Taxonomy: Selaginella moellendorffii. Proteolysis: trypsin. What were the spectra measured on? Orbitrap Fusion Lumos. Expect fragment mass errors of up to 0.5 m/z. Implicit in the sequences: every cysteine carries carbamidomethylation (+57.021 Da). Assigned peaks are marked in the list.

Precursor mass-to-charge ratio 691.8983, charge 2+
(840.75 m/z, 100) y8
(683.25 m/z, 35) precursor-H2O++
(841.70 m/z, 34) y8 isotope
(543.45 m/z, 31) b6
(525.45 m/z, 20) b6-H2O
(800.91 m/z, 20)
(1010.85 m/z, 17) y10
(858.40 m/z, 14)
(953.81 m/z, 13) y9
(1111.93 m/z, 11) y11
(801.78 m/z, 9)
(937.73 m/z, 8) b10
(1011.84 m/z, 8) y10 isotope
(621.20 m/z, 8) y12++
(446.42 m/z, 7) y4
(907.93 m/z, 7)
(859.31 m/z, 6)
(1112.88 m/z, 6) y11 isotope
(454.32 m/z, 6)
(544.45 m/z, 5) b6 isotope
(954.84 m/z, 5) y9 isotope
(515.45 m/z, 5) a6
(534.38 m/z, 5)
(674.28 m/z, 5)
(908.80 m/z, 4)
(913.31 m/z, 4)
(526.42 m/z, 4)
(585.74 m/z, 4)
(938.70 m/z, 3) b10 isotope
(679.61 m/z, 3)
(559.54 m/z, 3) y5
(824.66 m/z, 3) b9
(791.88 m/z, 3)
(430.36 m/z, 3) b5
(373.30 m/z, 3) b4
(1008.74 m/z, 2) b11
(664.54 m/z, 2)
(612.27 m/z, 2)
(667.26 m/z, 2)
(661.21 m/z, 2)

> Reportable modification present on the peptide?
No, none.

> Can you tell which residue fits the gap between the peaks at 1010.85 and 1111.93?
Observed 101.08, residue mass 101.05, matched to threonine (T).

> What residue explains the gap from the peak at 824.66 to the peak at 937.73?
The match is leucine or isoleucine (L/I): gap 113.07, residue mass 113.08.

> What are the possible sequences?
AAETGLPALIAEVK
Posterior probability: 0.99